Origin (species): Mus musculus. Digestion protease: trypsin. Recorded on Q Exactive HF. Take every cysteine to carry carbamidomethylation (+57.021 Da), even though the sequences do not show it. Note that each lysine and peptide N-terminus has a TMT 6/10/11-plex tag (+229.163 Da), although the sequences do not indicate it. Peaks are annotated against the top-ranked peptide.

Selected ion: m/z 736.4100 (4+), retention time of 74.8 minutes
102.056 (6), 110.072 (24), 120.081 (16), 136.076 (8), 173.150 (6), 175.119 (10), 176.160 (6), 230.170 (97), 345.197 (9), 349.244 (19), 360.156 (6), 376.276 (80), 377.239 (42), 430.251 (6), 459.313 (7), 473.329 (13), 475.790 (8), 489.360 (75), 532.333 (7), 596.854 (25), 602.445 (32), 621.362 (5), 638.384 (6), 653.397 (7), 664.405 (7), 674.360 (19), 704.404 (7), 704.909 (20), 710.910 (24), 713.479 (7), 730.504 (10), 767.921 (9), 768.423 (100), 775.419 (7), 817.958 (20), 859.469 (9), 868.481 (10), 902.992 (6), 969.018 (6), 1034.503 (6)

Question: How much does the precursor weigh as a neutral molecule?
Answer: In daltons, 2941.611, from (m/z − 1.00728) × 4.

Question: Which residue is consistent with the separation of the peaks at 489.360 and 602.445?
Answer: Observed difference: 113.085. Matching residue: leucine or isoleucine (L/I). Residue mass: 113.084.

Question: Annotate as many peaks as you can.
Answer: 376.276 = y1 +K; 489.360 = y2 +I; 602.445 = y3 +I; 730.504 = y4 +Q; 475.790 = b4 2+; 532.333 = b5 2+ +L; 596.854 = b6 2+ +E; 653.397 = b7 2+ +L; 710.910 = b8 2+ +D; 768.423 = b9 2+ +D; 817.958 = b10 2+ +V; 868.481 = b11 2+ +T; 969.018 = b13 2+ +SN; 713.479 = y4-NH3; 859.469 = b11-H2O 2+; 902.992 = b12-H2O 2+; 102.056 = imm(E); 120.081 = imm(F); 230.170 = intact tag

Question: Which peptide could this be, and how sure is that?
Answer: SEFKLELDDVTSNM[+15.9949]EQIIK [confident]